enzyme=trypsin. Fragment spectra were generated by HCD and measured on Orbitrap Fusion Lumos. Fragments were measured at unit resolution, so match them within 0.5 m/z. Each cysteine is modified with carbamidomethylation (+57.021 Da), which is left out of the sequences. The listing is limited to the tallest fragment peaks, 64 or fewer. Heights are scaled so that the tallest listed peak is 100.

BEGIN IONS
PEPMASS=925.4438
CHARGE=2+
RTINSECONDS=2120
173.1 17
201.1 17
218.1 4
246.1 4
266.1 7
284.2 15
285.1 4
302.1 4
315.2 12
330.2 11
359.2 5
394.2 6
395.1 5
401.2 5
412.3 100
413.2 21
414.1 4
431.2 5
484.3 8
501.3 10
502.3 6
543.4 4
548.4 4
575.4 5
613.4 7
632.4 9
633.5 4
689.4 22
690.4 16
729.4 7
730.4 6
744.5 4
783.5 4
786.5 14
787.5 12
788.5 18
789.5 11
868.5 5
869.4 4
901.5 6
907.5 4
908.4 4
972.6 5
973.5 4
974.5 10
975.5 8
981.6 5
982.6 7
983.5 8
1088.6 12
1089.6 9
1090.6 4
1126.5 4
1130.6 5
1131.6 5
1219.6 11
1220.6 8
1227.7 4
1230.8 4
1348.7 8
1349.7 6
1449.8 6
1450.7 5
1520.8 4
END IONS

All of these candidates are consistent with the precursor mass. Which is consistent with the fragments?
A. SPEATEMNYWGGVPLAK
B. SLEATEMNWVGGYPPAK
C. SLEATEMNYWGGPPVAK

It is B, SLEATEMNWVGGYPPAK. Count of matched b and y ions: 2 for A, 18 for B and 12 for C.

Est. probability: 0.99
Matched peaks:
218.1 y2
315.2 y3
412.3 y4
575.4 y5
632.4 y6
689.4 y7
788.5 y8
974.5 y9
1088.6 y10
1219.6 y11
1348.7 y12
1449.8 y13
1520.8 y14
201.1 b2
330.2 b3
401.2 b4
394.2 y4-H2O
484.3 b5-H2O
613.4 b6-H2O
744.5 b7-H2O
173.1 a2
302.1 a3
413.2 y4 isotope
633.5 y6 isotope
789.5 y8 isotope
1089.6 y10 isotope
1220.6 y11 isotope
1349.7 y12 isotope
1450.7 y13 isotope